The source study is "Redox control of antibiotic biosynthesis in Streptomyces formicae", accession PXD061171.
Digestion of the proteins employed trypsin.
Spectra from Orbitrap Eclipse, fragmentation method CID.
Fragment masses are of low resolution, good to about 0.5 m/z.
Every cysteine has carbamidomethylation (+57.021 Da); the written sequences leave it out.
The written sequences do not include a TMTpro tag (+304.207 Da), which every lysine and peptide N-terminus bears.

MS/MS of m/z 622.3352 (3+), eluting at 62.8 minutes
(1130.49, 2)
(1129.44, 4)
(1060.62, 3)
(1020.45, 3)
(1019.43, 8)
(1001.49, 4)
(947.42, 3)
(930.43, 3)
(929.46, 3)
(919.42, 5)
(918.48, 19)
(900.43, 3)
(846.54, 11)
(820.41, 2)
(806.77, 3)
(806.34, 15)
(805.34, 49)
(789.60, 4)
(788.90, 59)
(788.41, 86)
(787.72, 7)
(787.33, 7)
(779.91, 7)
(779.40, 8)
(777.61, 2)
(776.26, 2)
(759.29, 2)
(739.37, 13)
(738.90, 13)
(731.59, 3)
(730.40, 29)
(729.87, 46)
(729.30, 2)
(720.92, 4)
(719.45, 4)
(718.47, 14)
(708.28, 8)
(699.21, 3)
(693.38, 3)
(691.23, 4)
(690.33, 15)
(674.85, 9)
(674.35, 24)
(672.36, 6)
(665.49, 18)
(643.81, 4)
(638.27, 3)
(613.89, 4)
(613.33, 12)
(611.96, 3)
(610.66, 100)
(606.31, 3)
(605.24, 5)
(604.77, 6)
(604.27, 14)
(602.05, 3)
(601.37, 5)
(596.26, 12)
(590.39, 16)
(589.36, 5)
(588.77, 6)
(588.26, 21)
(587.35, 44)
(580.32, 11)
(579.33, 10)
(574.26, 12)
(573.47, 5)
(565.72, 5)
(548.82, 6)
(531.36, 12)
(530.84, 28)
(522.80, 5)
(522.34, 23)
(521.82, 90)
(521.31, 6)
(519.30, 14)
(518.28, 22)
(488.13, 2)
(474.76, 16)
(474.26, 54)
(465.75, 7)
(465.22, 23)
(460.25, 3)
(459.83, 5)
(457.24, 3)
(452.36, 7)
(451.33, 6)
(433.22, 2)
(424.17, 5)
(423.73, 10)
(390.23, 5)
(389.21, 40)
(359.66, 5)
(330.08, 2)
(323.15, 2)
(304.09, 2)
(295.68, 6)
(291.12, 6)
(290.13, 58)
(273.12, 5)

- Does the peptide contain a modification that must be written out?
  No, there is none to report.

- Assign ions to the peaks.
  b7-H2O++ = 521.82, b12++ = 788.41, y2 = 290.13, b6++ = 474.26, y7 = 805.34, y3 = 389.21, y13++ = 730.40, b7++ = 530.84, y4 = 518.28, y8 = 918.48, b10-H2O++ or y12-NH3++ = 665.49, b3 = 590.39, y6 = 690.33, y7 isotope = 806.34, b4 = 718.47, b11++ = 739.37, y10++ = 574.26, b5 = 846.54, b8-H2O++ = 579.33, b5++ = 423.73, b10++ = 674.85, y9 = 1019.43, y6-H2O = 672.36, y8++ = 459.83, y8 isotope = 919.42, y3 isotope = 390.23, y2-NH3 = 273.12, b4 isotope = 719.45, y6 isotope = 691.23, y11++ = 638.27, y9 isotope = 1020.45, b7 = 1060.62

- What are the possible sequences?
    TLAQQTLDATEVDR - confident, 99%

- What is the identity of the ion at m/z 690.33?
  The ion y6 accounts for m/z 690.33: the last 6 residues (ATEVDR), charge 1+.

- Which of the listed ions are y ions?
  y2, y3, y4, y6, y7, y8, y9, y10, y11 and y13.

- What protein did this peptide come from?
  Small ribosomal subunit protein uS13 (rpsM, A0A291QE42), residues 28 to 41.

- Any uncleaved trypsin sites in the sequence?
  Missed cleavages: none.